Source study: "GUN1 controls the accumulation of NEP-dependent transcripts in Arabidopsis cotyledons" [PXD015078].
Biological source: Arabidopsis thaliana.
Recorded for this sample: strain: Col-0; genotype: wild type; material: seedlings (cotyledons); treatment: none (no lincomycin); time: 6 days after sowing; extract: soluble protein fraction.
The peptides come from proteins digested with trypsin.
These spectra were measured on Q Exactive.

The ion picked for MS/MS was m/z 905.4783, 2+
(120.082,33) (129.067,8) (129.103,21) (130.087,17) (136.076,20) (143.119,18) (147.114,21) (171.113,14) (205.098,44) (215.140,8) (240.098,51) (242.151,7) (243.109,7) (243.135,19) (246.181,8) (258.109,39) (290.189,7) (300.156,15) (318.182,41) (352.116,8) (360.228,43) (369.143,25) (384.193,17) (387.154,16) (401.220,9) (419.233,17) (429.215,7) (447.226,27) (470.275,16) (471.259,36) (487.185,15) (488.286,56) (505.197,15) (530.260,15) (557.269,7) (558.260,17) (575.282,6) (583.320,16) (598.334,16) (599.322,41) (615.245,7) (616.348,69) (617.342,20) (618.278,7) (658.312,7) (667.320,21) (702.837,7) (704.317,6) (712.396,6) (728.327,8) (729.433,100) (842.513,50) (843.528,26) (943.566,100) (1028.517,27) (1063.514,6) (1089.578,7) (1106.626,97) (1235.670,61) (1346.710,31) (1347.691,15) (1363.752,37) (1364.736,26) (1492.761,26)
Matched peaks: 147.114 is y1 +K; 246.181 is y2 +V; 360.228 is y3 +N; 488.286 is y4 +Q; 616.348 is y5 +Q; 729.433 is y6 +L; 842.513 is y7 +L; 943.566 is y8 +T; 1106.626 is y9 +Y; 1235.670 is y10 +E; 1492.761 is y12 +EQ; 205.098 is b2 +FG; 318.182 is b3 +I; 447.226 is b4 +E; 575.282 is b5 +Q; 704.317 is b6 +E; 129.103 is y1-H2O; 130.087 is y1-NH3; 470.275 is y4-H2O; 471.259 is y4-NH3; 599.322 is y5-NH3; 712.396 is y6-NH3; 1089.578 is y9-NH3; 1346.710 is y11-NH3; 429.215 is b4-H2O; 557.269 is b5-H2O; 558.260 is b5-NH3; 1063.514 is b9-H2O; 290.189 is a3; 419.233 is a4; 143.119 is int. GI-CO; 171.113 is int. GI; 215.140 is int. TL; 240.098 is int. EQ-H2O; 242.151 is int. LQ; 243.109 is int. QN; 243.135 is int. IE; 258.109 is int. EQ; 300.156 is int. GIE; 369.143 is int. EQE-H2O; 387.154 is int. EQE; 120.082 is imm(F); 136.076 is imm(Y)
Proposed sequence: FGIEQEYTLLQQNVK [near certain]
Modified residues: none | Theoretical neutral mass: 1808.9309 Da | Precursor error: +6.2 ppm | Matched intensity: 79% | Observed mass: 1808.942 Da | Residues the ladder does not order: F1-G2